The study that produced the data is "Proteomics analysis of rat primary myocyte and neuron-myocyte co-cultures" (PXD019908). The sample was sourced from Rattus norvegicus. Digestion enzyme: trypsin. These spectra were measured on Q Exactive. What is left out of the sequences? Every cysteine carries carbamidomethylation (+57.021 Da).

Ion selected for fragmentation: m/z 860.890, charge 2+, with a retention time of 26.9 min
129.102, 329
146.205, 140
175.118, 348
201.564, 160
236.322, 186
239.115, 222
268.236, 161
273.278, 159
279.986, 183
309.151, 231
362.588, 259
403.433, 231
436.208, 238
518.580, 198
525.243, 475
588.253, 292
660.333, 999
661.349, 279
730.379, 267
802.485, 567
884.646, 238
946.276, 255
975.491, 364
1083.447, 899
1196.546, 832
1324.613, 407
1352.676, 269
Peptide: TGTHQISTDSQESSSR - high, 90%
Modifications: none; Chemical formula: C66H109N23O31; Matched intensity: 35%; Bonds covered: 5 of 15; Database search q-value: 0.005; Neutral mass: 1719.765 Da
Labelled peaks: 175.118 = y1 +R; 436.208 = y4 +SSS; 1083.447 = y10; 1196.546 = y11 +I; 1324.613 = y12 +Q; 525.243 = b5